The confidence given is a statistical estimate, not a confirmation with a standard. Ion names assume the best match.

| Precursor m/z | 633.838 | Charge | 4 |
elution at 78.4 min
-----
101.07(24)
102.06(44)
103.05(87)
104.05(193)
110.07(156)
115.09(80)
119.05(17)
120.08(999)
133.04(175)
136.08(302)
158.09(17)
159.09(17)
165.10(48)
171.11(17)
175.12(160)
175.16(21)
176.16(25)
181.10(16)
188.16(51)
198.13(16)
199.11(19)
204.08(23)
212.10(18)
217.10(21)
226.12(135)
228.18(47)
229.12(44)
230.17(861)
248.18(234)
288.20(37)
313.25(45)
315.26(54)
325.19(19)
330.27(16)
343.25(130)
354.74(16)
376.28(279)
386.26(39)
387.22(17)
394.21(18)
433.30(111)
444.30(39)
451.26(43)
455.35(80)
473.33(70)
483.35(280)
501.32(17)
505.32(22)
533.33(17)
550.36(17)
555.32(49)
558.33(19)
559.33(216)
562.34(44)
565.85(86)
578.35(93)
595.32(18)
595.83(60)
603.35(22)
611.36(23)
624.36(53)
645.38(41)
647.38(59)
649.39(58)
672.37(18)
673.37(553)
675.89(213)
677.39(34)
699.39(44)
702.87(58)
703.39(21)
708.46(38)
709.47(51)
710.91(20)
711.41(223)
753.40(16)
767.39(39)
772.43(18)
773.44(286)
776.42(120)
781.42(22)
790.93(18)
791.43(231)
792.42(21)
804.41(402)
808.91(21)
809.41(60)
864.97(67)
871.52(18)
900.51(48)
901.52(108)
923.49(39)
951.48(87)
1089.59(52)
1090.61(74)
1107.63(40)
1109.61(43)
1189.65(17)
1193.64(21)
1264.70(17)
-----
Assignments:
m/z 376.28: y(1) +K(+229.16)
m/z 433.30: y(2) +G
m/z 562.34: y(3) +E
m/z 773.44: y(5) +PN
m/z 387.22: y(5)²⁺
m/z 565.85: y(6)²⁺ +K(+229.16)
m/z 647.38: y(7)²⁺ +Y
m/z 675.89: y(8)²⁺ +G
m/z 711.41: y(9)²⁺ +A
m/z 791.43: y(10)²⁺ +C(+57.02)
m/z 864.97: y(11)²⁺ +F
m/z 343.25: b(1) +(+229.16)-I
m/z 444.30: b(2) +T
m/z 559.33: b(3) +D
m/z 673.37: b(4) +N
m/z 804.41: b(5) +M
m/z 951.48: b(6) +F
m/z 315.26: a(1)
m/z 645.38: a(4)
m/z 776.42: a(5)
m/z 923.49: a(6)
m/z 212.10: PN internal
m/z 578.35: GYK(+229.16) internal
m/z 649.39: AGYK(+229.16) internal
m/z 102.06: imm. E
m/z 104.05: imm. M
m/z 120.08: imm. F
m/z 133.04: imm. C(cam)
m/z 136.08: imm. Y
m/z 230.17: cleaved tag
Interpretation: (+229.16)-ITDNMFC(+57.02)AGYK(+229.16)PNEGK(+229.16), 99%
Mods: a TMT 6/10/11-plex tag on the N-terminus, carbamidomethylation on C7, a TMT 6/10/11-plex tag on K11 and a TMT 6/10/11-plex tag on K16
Formula: C103[13C]12H181N24[15N]3O32S2
Intensity explained: 65%
Bond coverage: 14 of 15
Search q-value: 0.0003
Protein match: Prothrombin (F2, A0ABI7XSQ2)
Protein's organism: Felis catus

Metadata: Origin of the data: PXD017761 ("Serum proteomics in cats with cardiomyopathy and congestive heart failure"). Species of origin: Felis catus. The study looks for serum protein biomarkers of feline primary cardiomyopathy with congestive heart failure. Serum from cats with cardiomyopathy and congestive heart failure, cats with asymptomatic cardiomyopathy and healthy cats was compared by TMT-based quantitative proteomics. Each run is a TMT sixplex pool of five samples plus a pooled internal standard. Sample details: material: serum. Digestion of the proteins employed trypsin. The data come from Q Exactive.